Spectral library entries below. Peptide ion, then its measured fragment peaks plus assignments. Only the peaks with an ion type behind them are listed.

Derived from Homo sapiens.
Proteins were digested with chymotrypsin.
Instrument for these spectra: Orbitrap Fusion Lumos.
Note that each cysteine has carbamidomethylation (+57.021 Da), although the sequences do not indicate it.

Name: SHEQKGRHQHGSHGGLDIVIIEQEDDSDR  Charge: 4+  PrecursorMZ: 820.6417
MZ 101.071 INT 3 (imm(Q));
MZ 110.071 INT 4 (imm(H));
MZ 175.119 INT 15 (y1);
MZ 185.164 INT 4 (internal-IV-CO);
MZ 199.179 INT 6 (internal-II-CO);
MZ 213.158 INT 4 (internal-IV);
MZ 215.138 INT 3 (internal-IE-CO);
MZ 225.097 INT 9 (b2);
MZ 227.173 INT 4 (internal-II);
MZ 240.096 INT 3 (internal-EQ-H2O);
MZ 243.134 INT 4 (internal-IE);
MZ 258.108 INT 4 (internal-EQ);
MZ 354.141 INT 4 (b3);
MZ 377.179 INT 12 (y3);
MZ 423.664 INT 4 (y7-H2O++);
MZ 432.671 INT 4 (y7++);
MZ 492.205 INT 9 (y4);
MZ 607.232 INT 19 (y5);
MZ 616.957 INT 100 (b17+++);
MZ 654.652 INT 33 (b18+++);
MZ 654.986 INT 47 (b18+++ M+1);
MZ 687.677 INT 22 (b19+++);
MZ 718.274 INT 3 (y6-H2O);
MZ 725.378 INT 3 (b20+++);
MZ 736.271 INT 19 (y6);
MZ 753.856 INT 4 (b13++);
MZ 810.881 INT 4 (b15++);
MZ 846.318 INT 4 (y7-H2O);
MZ 847.306 INT 11 (y7-NH3);
MZ 864.333 INT 25 (y7);
MZ 867.420 INT 4 (b16++);
MZ 924.932 INT 55 (b17++);
MZ 975.366 INT 10 (y8-H2O);
MZ 981.472 INT 32 (b18++);
MZ 993.370 INT 37 (y8);
MZ 1031.005 INT 48 (b19++);
MZ 1087.555 INT 23 (b20++);
MZ 1106.456 INT 33 (y9);
MZ 1144.094 INT 5 (b21++);
MZ 1208.603 INT 3 (b22++);
MZ 1219.542 INT 24 (y10)
Est. probability: 0.99